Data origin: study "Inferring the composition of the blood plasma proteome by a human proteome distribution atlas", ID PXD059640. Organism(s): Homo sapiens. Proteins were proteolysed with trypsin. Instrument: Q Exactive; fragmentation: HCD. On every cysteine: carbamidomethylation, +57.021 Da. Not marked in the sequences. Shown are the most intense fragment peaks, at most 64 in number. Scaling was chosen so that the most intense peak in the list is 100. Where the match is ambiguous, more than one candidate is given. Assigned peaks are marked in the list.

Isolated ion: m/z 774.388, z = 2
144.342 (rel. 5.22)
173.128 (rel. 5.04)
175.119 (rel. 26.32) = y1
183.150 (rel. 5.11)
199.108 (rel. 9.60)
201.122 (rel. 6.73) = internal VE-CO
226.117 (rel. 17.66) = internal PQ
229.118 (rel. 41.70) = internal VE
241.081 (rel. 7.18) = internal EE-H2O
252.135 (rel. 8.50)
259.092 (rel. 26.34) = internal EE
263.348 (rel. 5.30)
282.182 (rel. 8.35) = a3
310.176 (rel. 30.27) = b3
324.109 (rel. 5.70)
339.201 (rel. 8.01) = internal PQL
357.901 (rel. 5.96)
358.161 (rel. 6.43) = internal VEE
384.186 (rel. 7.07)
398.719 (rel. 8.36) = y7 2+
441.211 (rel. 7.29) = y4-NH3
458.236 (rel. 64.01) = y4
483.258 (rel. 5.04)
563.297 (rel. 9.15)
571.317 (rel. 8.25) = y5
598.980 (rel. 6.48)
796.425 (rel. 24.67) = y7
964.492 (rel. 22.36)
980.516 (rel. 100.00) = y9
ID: [Gln->pyro-Glu]-QVVEEPSPQLPADR
Match confidence: 0.90
Runners-up: nothing close
Chemical formula: C67H106N18O24
Calculated monoisotopic mass: 1546.7627 Da
Intensity explained: 80%
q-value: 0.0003
Species: Homo sapiens